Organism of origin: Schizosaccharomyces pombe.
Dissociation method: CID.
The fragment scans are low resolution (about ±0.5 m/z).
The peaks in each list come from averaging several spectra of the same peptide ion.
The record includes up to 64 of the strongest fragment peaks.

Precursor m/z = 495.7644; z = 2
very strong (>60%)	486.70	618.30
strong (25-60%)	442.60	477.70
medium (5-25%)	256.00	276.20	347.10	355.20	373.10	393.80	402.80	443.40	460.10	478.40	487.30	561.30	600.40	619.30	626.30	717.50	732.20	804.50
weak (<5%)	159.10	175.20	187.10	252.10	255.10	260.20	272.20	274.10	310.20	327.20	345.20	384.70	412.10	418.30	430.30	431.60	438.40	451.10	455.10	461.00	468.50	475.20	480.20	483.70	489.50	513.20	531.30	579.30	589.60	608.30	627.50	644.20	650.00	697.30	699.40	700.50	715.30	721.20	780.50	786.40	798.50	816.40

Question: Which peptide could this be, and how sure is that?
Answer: DASVGTLATR
Probability correct: 0.99
Could also be: none in contention

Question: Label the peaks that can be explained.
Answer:
mz,ion
187.10,b2
256.00,b3-H2O
274.10,b3
276.20,y2
347.10,y3
355.20,b4-H2O
373.10,b4
393.80,y8-H2O++
402.80,y8++
412.10,b5-H2O
430.30,b5
460.10,y4
461.00,y4 13C
486.70,precursor-H2O++
561.30,y5
600.40,y6-H2O
618.30,y6
619.30,y6 13C
626.30,b7-H2O
644.20,b7
697.30,b8-H2O
699.40,y7-H2O
700.50,y7-H2O 13C
715.30,b8
717.50,y7
786.40,y8-H2O
804.50,y8

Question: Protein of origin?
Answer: 26S proteasome regulatory subunit rpn8 (rpn8, O74440), residues 188 to 197.

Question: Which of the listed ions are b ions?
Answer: b2, b3, b4, b5, b7 and b8.

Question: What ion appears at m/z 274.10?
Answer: The peak at m/z 274.10 is assigned to b3, which represents the first 3 residues (DAS), charge 1+.